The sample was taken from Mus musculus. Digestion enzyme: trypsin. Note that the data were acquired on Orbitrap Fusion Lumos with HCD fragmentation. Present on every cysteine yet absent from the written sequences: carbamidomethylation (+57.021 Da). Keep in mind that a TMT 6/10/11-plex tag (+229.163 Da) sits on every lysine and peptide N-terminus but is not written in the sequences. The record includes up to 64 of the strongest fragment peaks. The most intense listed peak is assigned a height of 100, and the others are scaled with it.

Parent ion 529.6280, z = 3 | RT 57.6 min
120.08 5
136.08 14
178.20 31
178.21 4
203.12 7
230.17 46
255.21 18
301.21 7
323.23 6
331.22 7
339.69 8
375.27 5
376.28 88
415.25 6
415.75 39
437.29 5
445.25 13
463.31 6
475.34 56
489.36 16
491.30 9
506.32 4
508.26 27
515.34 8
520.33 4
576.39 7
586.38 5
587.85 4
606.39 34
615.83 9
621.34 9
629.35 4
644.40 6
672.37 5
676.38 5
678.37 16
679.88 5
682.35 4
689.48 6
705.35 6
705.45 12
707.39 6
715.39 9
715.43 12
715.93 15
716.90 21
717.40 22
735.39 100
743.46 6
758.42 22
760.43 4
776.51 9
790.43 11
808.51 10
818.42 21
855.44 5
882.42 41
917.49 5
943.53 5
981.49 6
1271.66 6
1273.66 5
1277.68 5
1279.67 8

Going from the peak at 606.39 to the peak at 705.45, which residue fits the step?
The peaks are 99.06 apart, matching valine (V) with residue mass 99.07.

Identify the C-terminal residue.
K (lysine).

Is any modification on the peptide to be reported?
Yes. To report: oxidation on M6.

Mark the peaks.
Y immonium at 136.08, cleaved tag at 230.17, y1 at 376.28, y2 at 475.34, b2 at 508.26, y3 at 606.39, b3 at 621.34, b4 at 678.37, y4 at 705.45, a5 at 707.39, b5 at 735.39, b6-CH4SO at 818.42, b6 at 882.42, b7-CH4SO at 917.49, b7 at 981.49

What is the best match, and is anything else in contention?
* YDLGGM(ox)VMVK, 0.99

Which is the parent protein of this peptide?
Nicotinate-nucleotide pyrophosphorylase [carboxylating] (Qprt, Q91X91), residues 162 to 171.